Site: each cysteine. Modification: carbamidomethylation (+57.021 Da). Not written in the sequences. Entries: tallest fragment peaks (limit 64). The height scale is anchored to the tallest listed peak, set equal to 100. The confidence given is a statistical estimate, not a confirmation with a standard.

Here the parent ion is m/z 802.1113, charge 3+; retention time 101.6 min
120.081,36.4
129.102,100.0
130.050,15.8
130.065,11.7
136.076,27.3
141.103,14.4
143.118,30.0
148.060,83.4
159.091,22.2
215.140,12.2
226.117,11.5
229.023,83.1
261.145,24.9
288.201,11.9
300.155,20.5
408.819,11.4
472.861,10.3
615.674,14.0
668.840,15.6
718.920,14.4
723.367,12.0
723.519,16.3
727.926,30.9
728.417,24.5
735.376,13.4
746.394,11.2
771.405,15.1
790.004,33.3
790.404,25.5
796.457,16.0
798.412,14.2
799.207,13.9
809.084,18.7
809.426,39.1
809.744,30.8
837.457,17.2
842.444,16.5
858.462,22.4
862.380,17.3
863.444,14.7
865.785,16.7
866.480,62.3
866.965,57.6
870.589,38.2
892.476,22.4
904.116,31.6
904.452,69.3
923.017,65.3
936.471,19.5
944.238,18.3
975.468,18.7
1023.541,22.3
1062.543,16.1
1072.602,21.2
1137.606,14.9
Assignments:
y1 +E: 148.06
y2 +L: 261.15
b6: 723.52
b7 +F: 870.59
b13^2+: 727.93
b15^2+ +YN: 866.48
b16^2+ +I: 923.02
b19^2+ +LEG: 1072.60
y1-H2O: 130.05
y3-H2O: 300.16
b13-H2O^2+: 718.92
F immonium: 120.08
Y immonium: 136.08
Top hit: KIIRVLFPGNSTQYNILEGLE
Probability: 90%
Other candidates: -
Molecular formula: C110H178N28O32
Share of listed intensity explained: 31%
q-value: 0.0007
Protein's organism: Homo sapiens
Order not shown by the fragments: K1-L6, P8-Q13, Y14-N15, L17-G19

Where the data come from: Sample: Homo sapiens. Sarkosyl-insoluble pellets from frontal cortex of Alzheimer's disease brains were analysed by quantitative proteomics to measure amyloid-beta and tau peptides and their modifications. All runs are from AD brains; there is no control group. 1% sarkosyl extraction of frontal cortex, 100,000g pellet, trypsin or Lys-N digestion, stable isotope labelled standards, label-free LC-MS/MS on Orbitrap. Sample conditions: material: frontal cortex; clinical group: Alzheimer's disease. For digestion, Lys-N was used. The fragmentation method was HCD, and the measurements were made on Orbitrap Eclipse.